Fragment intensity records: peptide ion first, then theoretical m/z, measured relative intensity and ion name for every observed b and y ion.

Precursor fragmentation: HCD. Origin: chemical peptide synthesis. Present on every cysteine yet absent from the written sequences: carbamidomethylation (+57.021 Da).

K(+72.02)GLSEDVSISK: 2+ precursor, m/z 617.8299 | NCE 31
1034.536: 79.64 = y10
977.515: 42.29 = y9
888.431: 3.30 = b8
864.431: 100.00 = y8
801.399: 2.92 = b7
777.399: 26.49 = y7
702.330: 9.05 = b6
648.356: 21.19 = y6
587.304: 9.97 = b5
544.777: 0.75 = b10^2
533.329: 21.24 = y5
458.261: 7.12 = b4
444.719: 2.18 = b8^2
434.261: 27.64 = y4
371.229: 84.91 = b3
347.229: 15.53 = y3
294.155: 5.30 = b5^2
258.145: 97.31 = b2
234.145: 76.32 = y2
147.113: 29.00 = y1

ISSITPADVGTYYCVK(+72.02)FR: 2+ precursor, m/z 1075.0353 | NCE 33
1265.598: 56.40 = y9
522.303: 68.26 = y3
288.155: 64.65 = b3
201.123: 73.54 = b2
175.119: 100.00 = y1

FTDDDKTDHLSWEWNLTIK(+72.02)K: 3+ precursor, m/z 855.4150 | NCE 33
1590.671: 12.35 = b13
1489.805: 12.16 = y11
1376.721: 40.06 = y10
1289.689: 20.31 = y9
1275.549: 10.07 = b11
1209.566: 16.37 = b19^2
1188.517: 8.88 = b10
1158.561: 19.20 = y18^2
1103.609: 32.28 = y8
1075.433: 29.35 = b9
974.567: 45.21 = y7
945.900: 14.66 = b15^2
938.374: 13.02 = b8
795.839: 12.71 = b13^2
788.488: 33.37 = y6
674.445: 29.05 = y5
638.278: 8.30 = b11^2
594.762: 7.53 = b10^2
594.204: 10.22 = b5
561.361: 31.57 = y4
538.220: 21.02 = b9^2
460.313: 14.16 = y3
347.229: 100.00 = y2
249.123: 27.05 = b2
147.113: 16.33 = y1

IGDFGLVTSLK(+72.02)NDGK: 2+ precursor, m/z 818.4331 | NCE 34
1522.775: 3.72 = y14
1465.753: 3.87 = y13
1350.726: 5.44 = y12
1203.662: 30.74 = b11
1203.658: 30.74 = y11
1146.636: 12.79 = y10
1033.552: 74.71 = y9
934.484: 100.00 = y8
890.462: 5.50 = b9
833.436: 42.11 = y7
746.404: 16.69 = y6
633.320: 46.34 = y5
603.314: 7.65 = b6
490.230: 40.48 = b5
433.208: 51.22 = b4
433.204: 51.22 = y4
319.161: 14.36 = y3
286.140: 60.94 = b3
204.134: 17.70 = y2
171.113: 42.70 = b2
147.113: 17.75 = y1

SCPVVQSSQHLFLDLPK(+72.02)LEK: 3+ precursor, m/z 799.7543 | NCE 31
1726.937: 5.00 = y14
1639.905: 0.77 = y13
1552.873: 3.77 = y12
1424.815: 23.55 = y11
1287.756: 14.20 = y10
1174.672: 39.55 = y9
1075.596: 95.12 = y18^2
1027.603: 71.73 = y8
1027.070: 4.67 = y17^2
977.536: 68.41 = y16^2
928.002: 16.30 = y15^2
914.519: 48.41 = y7
863.972: 7.62 = y14^2
820.456: 4.11 = y13^2
712.911: 3.95 = y11^2
686.408: 100.00 = y5
685.830: 5.15 = b12^2
589.356: 2.86 = y4
514.305: 0.81 = y8^2
400.250: 2.96 = y6^2
389.239: 17.08 = y3
343.708: 1.29 = y5^2
295.181: 1.57 = y4^2
276.155: 22.71 = y2
147.113: 23.44 = y1

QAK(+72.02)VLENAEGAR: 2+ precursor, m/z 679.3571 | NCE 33
1229.648: 5.35 = y11
1158.611: 35.25 = y10
958.495: 60.50 = y9
859.427: 100.00 = y8
746.343: 46.63 = y7
617.300: 25.73 = y6
503.257: 8.04 = y5
499.287: 1.96 = b4
432.220: 5.45 = y4
400.219: 32.32 = b3
303.178: 18.16 = y3
246.156: 1.75 = y2
200.103: 8.40 = b2
175.119: 25.15 = y1

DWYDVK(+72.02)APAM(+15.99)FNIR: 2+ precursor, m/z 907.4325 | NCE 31
1349.688: 7.03 = y11
1234.661: 3.52 = y10
1135.593: 40.87 = y9
1118.515: 2.07 = b9
950.425: 4.15 = b7
935.477: 51.12 = y8
879.388: 5.25 = b6
864.440: 74.95 = y7
767.387: 5.83 = y6
756.879: 3.59 = y12^2
696.350: 15.21 = y5
679.272: 18.77 = b5
675.348: 4.39 = y11^2
617.834: 0.81 = y10^2
580.204: 43.07 = b4
549.314: 20.29 = y4
468.242: 71.24 = y8^2
465.177: 13.62 = b3
432.723: 2.24 = y7^2
402.246: 4.58 = y3
302.114: 100.00 = b2
288.203: 3.02 = y2
175.119: 36.65 = y1

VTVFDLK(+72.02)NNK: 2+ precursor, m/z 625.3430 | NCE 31
1150.610: 8.03 = y9
1049.563: 47.19 = y8
950.494: 100.00 = y7
803.426: 51.42 = y6
688.399: 24.73 = y5
575.315: 27.51 = y4
562.287: 1.82 = b5
525.285: 1.86 = y8^2
475.751: 2.87 = y7^2
447.260: 2.88 = b4
375.199: 33.15 = y3
344.703: 1.11 = y5^2
300.192: 32.20 = b3
261.156: 11.35 = y2
201.123: 77.25 = b2
147.113: 7.54 = y1

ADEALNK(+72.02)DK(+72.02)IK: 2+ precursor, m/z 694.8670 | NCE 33
1202.663: 9.95 = y9
1073.620: 54.88 = y8
1002.583: 64.75 = y7
889.499: 100.00 = y6
775.456: 38.09 = y5
575.340: 44.65 = y4
500.235: 13.46 = b5
460.313: 24.38 = y3
387.151: 52.49 = b4
316.114: 80.81 = b3
260.197: 21.96 = y2
187.071: 59.28 = b2
147.113: 55.08 = y1

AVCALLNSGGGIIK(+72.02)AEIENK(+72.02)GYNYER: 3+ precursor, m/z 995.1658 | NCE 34
1757.834: 28.56 = y13
1557.718: 24.45 = y12
1486.681: 39.48 = y11
1357.638: 29.59 = y10
1244.554: 68.95 = y9
1115.512: 74.76 = y8
1001.469: 24.40 = y7
801.353: 90.38 = y6
744.331: 18.97 = y5
581.268: 46.12 = y4
467.225: 25.83 = y3
304.162: 33.25 = y2
175.119: 100.00 = y1
171.113: 26.17 = b2

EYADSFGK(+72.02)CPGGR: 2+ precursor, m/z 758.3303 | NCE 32
970.415: 0.74 = b8
803.383: 27.44 = y7
713.278: 2.13 = b6
566.209: 3.88 = b5
479.177: 3.88 = b4
402.195: 0.87 = y7^2
386.215: 100.00 = y4
364.150: 0.94 = b3
293.113: 35.38 = b2
289.162: 7.14 = y3
232.140: 6.96 = y2
175.119: 40.62 = y1